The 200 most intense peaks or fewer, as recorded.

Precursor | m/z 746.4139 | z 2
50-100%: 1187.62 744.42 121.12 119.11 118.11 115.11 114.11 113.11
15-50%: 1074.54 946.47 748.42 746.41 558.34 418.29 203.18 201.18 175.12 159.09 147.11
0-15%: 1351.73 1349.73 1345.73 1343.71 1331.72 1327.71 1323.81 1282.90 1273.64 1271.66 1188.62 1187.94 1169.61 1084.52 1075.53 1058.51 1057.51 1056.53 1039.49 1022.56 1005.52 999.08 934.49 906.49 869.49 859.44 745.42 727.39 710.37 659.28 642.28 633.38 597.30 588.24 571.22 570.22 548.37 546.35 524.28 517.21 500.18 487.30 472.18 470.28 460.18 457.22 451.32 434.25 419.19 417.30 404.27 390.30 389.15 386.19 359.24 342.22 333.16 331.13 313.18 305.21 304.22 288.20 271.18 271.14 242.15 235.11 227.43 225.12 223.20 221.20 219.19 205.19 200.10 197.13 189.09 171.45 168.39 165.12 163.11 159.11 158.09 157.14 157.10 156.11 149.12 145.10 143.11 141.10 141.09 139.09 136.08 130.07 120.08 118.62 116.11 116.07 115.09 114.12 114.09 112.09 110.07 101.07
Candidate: [iTRAQ8plex]-IQSDWAQALR [secure, 99%]
Mods: an iTRAQ 8-plex tag on the N-terminus
Molecular formula: C59[13C]7H106N19[15N]O19
Bonds covered: 9 of 9
Protein: Proteasomal ATPase-associated factor 1 (PAAF1, A0A452DMI2)
Taxon: Capra hircus
Order not fixed by the main ion series: none
Fragment annotation: 101.07 immonium Q, 112.09 immonium R-NH3, 113.11 reporter, 114.11 reporter, 114.12 reporter, 115.11 reporter, 116.11 reporter, 118.11 reporter, 119.11 reporter, 121.12 reporter, 158.09 y1-NH3, 159.09 immonium W, 175.12 y1, 200.10 int AQ, 271.14 int AQA, 271.18 y2-NH3, 288.20 y2, 331.13 int QSD, 342.22 y3-NH3, 359.24 y3, 386.19 int WAQ, 389.15 int SDW, 390.30 a1, 418.29 b1, 457.22 int WAQA, 460.18 int SDWA, 470.28 y4-NH3, 487.30 y4, 517.21 int QSDW, 546.35 b2, 558.34 y5, 633.38 b3, 727.39 y6-NH3, 744.42 y6, 745.42 y6 iso1, 746.41 precursor 2+, 748.42 b4, 859.44 y7, 934.49 b5, 946.47 y8, 1005.52 b6, 1056.53 y9-H2O, 1057.51 y9-NH3, 1058.51 y9-NH3 iso1, 1074.54 y9, 1187.62 b8-NH3, 1188.62 b8-NH3 iso1

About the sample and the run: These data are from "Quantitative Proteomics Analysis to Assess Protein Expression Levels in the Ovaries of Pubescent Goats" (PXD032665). Sampled organism(s): Capra hircus. Experimental condition: strain: Anhui white goat; material: ovary; itraq mix: prepubertal and pubertal ovaries. Cleaved with trypsin. Analysis was carried out on Q Exactive HF.